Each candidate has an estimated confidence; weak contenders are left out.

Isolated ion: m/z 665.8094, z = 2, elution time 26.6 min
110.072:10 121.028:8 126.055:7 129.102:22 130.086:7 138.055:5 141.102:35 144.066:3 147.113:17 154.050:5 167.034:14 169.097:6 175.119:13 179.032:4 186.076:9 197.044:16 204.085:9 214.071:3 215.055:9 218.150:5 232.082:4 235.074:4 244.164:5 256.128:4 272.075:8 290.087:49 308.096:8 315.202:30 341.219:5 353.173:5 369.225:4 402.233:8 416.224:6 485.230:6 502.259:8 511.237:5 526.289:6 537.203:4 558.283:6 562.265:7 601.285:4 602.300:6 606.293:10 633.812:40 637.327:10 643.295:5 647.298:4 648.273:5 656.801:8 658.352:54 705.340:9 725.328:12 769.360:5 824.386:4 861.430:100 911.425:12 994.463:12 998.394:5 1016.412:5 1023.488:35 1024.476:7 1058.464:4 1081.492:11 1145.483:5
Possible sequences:
- K(cam)SM(ox)SVYC(cam)SPAK, leaning, 80%
- (cam)-KSM(ox)SVYC(cam)SPAK, doubtful, 5%
Protein's organism: Mus musculus | Precursor neutral mass: 1329.604 Da
Peak labels (best match): {"y1 +K": 147.11, "y2 +A": 218.15, "y3 +P": 315.20, "y4 +S": 402.23, "y5 +C(cam)": 562.27, "y6 +Y": 725.33, "y7 +V": 824.39, "y8 +S": 911.43, "y9 +M(ox)": 1058.46, "y10 +S": 1145.48, "b5": 606.29, "b6 +Y": 769.36, "b8 +C(cam)S": 1016.41, "y1-H2O": 129.10, "y1-NH3": 130.09, "y9-CH4SO": 994.46, "y10-CH4SO": 1081.49, "b2-NH3": 256.13, "b8-H2O": 998.39, "precursor-CH4SO++": 633.81, "precursor-H2O++": 656.80}

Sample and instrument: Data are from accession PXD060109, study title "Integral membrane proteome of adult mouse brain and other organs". Species: Mus musculus. The sample: genotype: wild type; material: skeletal muscle; extract: integral membrane fraction (carbonate-extracted); time: adult. Digestion protease: trypsin.